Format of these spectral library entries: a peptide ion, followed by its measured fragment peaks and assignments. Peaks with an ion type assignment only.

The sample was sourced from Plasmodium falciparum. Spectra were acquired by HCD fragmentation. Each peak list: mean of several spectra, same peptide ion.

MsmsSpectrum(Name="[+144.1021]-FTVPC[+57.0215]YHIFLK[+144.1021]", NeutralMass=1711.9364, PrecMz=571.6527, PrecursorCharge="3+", ions=[(110.071,13,"immonium H"),(136.076,18,"immonium Y"),(145.108,15,"whole tag"),(251.150,6,"int HI"),(291.215,92,"y1"),(393.226,6,"b2"),(404.299,46,"y2"),(464.300,10,"a3"),(474.284,12,"b3-H2O"),(492.294,25,"b3"),(525.253,17,"b7(2+)"),(551.368,100,"y3"),(611.332,33,"y8(2+)"),(664.452,45,"y4"),(749.376,10,"b5"),(801.511,10,"y5"),(884.444,5,"a6"),(912.438,13,"b6")])
Conf.: near certain

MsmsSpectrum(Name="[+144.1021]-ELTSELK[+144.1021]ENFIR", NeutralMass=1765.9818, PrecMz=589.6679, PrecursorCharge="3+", ions=[(145.109,49,"whole tag"),(175.119,100,"y1"),(246.157,39,"a1"),(274.153,68,"b1"),(387.237,23,"b2"),(475.782,21,"y6(2+)"),(488.285,17,"b3"),(532.324,70,"y7(2+)"),(545.325,28,"b7(2+)"),(549.316,37,"y4"),(583.664,28,"p-H2O(3+)"),(583.999,34,"p-NH3(3+)"),(609.846,24,"b8(2+)"),(640.362,35,"y9(2+)"),(666.867,57,"b9(2+)"),(678.359,33,"y5"),(690.885,62,"y10(2+)"),(704.360,27,"b5"),(740.404,26,"b10(2+)"),(740.902,28,"b10(2+) M+1"),(747.427,78,"y11(2+)"),(950.557,21,"y6")])
Conf.: near certain

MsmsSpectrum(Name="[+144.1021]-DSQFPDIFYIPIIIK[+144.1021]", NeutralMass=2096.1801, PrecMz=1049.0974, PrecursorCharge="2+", ions=[(136.076,33,"immonium Y"),(145.109,24,"whole tag"),(183.149,21,"int IP-CO"),(185.092,9,"int PD-CO"),(211.144,16,"int IP"),(213.087,19,"int PD"),(260.135,8,"b1"),(291.215,100,"y1"),(404.299,53,"y2"),(447.231,19,"a3"),(457.215,18,"b3-H2O"),(475.227,60,"b3"),(517.383,23,"y3"),(594.300,35,"a4"),(622.295,52,"b4"),(636.302,7,"int PDIFY"),(727.520,65,"y5"),(834.375,17,"b6"),(840.604,7,"y6"),(947.460,9,"b7")])
Conf.: near certain

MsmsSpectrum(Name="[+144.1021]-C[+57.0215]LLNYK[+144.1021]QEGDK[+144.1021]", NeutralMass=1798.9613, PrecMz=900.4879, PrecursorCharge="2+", ions=[(145.108,27,"whole tag"),(277.144,20,"a1"),(291.214,100,"y1"),(305.138,17,"b1"),(418.221,10,"b2"),(463.264,35,"y3"),(503.312,12,"a3"),(531.306,24,"b3"),(592.304,14,"y4"),(645.345,35,"b4"),(703.337,16,"y5-NH3"),(720.362,13,"y5"),(755.380,12,"b10(2+)"),(808.413,12,"b5"),(891.480,8,"p-H2O(2+)"),(891.973,25,"p-NH3(2+)"),(992.560,10,"y6")])
Conf.: near certain

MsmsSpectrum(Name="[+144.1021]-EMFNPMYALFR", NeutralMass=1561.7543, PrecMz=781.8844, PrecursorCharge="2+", ions=[(136.076,73,"immonium Y"),(145.108,43,"whole tag"),(175.119,22,"y1"),(246.156,23,"a1"),(274.152,49,"b1"),(405.192,45,"b2"),(435.270,18,"y3"),(524.261,28,"a3"),(552.264,39,"b3"),(666.304,79,"b4"),(669.371,21,"y5"),(897.466,100,"y7"),(1011.502,30,"y8")])
Conf.: near certain

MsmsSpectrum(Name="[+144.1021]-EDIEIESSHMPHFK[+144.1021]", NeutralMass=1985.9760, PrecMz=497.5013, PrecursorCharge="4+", ions=[(110.071,34,"immonium H"),(145.108,24,"whole tag"),(215.139,12,"int IE-CO"),(217.082,25,"int ES"),(225.099,14,"int SH"),(235.119,13,"int PH"),(241.112,5,"int HM-CO"),(243.134,11,"int IE"),(269.107,11,"int HM"),(274.153,11,"b1"),(288.175,11,"y3(2+)"),(291.216,97,"y1"),(294.120,9,"int SSH-H2O"),(312.131,28,"int SSH"),(314.171,7,"y6(3+)"),(336.702,8,"y4(2+)"),(356.140,10,"int SHM"),(389.180,82,"b2"),(438.284,71,"y2"),(441.174,11,"int ESSH"),(443.173,10,"int SSHM"),(470.753,8,"y6(2+)"),(474.269,7,"a3"),(502.264,61,"b3"),(514.270,9,"y7(2+)"),(557.785,20,"y8(2+)"),(575.344,25,"y3"),(603.312,10,"a4"),(613.300,18,"b4-H2O"),(622.306,16,"y9(2+)"),(631.307,100,"b4"),(672.397,97,"y4"),(744.390,12,"b5"),(803.437,11,"y5")])
Conf.: near certain